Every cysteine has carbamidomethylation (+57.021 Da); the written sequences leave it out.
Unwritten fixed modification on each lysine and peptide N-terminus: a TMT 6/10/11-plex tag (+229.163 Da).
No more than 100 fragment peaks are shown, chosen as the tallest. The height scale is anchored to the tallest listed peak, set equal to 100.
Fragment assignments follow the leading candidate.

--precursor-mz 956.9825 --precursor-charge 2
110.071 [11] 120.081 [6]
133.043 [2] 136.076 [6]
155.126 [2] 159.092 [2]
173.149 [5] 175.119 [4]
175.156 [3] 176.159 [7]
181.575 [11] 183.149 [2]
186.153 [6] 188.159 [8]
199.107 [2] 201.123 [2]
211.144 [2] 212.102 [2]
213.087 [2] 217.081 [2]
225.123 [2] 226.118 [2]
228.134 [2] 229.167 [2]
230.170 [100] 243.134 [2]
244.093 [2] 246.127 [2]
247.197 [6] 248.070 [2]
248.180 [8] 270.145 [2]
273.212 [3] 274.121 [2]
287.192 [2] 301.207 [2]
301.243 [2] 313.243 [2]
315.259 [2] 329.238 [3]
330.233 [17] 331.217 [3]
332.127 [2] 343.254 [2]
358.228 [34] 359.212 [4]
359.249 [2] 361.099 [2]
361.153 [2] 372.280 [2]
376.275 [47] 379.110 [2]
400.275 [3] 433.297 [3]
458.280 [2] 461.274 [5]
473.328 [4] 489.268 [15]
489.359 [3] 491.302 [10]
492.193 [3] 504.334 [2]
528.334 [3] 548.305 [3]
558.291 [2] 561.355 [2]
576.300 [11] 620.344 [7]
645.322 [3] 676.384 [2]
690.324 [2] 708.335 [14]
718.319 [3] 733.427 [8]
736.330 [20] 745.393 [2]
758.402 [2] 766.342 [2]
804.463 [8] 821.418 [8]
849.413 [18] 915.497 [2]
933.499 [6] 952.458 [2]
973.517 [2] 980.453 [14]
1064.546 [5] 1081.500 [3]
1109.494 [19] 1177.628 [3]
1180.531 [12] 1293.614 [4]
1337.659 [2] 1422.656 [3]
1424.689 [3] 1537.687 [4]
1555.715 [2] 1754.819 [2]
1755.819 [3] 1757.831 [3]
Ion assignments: y(1) = 376.275; y(2) = 491.302; y(3) = 620.344; y(4) = 733.427; y(5) = 804.463; y(6) = 933.499; y(7) = 1064.546; y(8) = 1177.628; y(9) = 1337.659; y(10) = 1424.689; b(1) = 358.228; b(2) = 489.268; b(3) = 576.300; b(4) = 736.330; b(5) = 849.413; b(6) = 980.453; b(7) = 1109.494; b(8) = 1180.531; b(9) = 1293.614; b(10) = 1422.656; b(11) = 1537.687; y(1)-NH3 = 359.249; y(6)-H2O = 915.497; b(3)-H2O = 558.291; b(4)-H2O = 718.319; a(1) = 330.233; a(2) = 461.274; a(3) = 548.305; a(4) = 708.335; a(5) = 821.418; a(6) = 952.458; a(7) = 1081.500; internal-LE-H2O = 225.123; internal-LE = 243.134; internal-CL-CO = 246.127; internal-SC = 248.070; internal-CL = 274.121; internal-MEA = 332.127; internal-MSC-H2O = 361.099; internal-SCL = 361.153; internal-MSC = 379.110; internal-MSCL = 492.193; Imm-C(cam) = 133.043; cleaved tag = 230.170
Peptide: QMSCLMEALEDK
Certainty: 0.99
Chemical formula: C74[13C]8H139N17[15N]2O26S3
Monoisotopic mass: 1911.9510 Da
Share of listed intensity explained: 71%
Bond coverage: 11 of 11
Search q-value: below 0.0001
Neutral mass: 1911.950 Da

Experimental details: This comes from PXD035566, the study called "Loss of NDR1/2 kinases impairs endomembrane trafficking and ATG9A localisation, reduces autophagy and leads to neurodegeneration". Taxonomy: Mus musculus. Conditions of this sample: strain: C57BL/6J background; material: hippocampus; time: postnatal day 20; extract: total proteome (phospho-enrichment flow-through), high-pH reversed-phase fraction; tmt mix: 5 control and 5 Ndr1/2 double knockout hippocampi; fraction: high-pH fraction 4. The proteins had been digested by trypsin. Instrument: Orbitrap Eclipse (fragmentation by HCD).